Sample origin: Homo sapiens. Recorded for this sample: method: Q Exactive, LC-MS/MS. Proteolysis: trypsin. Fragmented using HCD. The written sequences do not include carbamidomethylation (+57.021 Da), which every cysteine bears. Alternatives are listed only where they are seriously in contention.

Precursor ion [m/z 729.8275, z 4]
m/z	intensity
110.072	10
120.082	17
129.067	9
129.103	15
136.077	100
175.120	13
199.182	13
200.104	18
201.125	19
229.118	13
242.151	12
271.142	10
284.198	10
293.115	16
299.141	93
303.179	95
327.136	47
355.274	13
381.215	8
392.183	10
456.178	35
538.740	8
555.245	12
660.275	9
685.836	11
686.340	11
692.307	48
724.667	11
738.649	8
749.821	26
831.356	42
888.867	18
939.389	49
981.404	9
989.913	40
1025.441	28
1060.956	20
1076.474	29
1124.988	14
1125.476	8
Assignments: 175.120 [y1 +R]; 303.179 [y2 +Q]; 692.307 [y11 2+]; 749.821 [y12 2+ +N[+0.9840]]; 831.356 [y13 2+ +Y]; 888.867 [y14 2+ +D]; 939.389 [y15 2+ +T]; 989.913 [y16 2+ +T]; 660.275 [y16 3+]; 1025.441 [y17 2+ +A]; 1060.956 [y18 2+ +A]; 1124.988 [y20 2+ +GA]; 327.136 [b2 +YY]; 456.178 [b3 +E]; 555.245 [b4 +V]; 981.404 [y16-NH3 2+]; 299.141 [a2]; 129.067 [int(GA)]; 200.104 [int(GAA)]; 201.125 [int(EV-CO)]; 229.118 [int(EV)]; 242.151 [int(LGA)]; 271.142 [int(GAAA)]; 293.115 [int(YE)]; 392.183 [int(YEV)]; 110.072 [H immonium]; 136.077 [Y immonium]
Putative peptide: YYEVLGAAATTDYN[+0.9840]NNHEGREEDQR
Confidence: high
Mods: deamidation on N14; Calculated monoisotopic mass: 2915.2594 Da; Matched intensity: 83%; Bond coverage: 14 of 24; From protein: Large proline-rich protein BAG6 (BAG6, P46379); Organism: Homo sapiens; Order taken from the database: G6-A7, N15-D23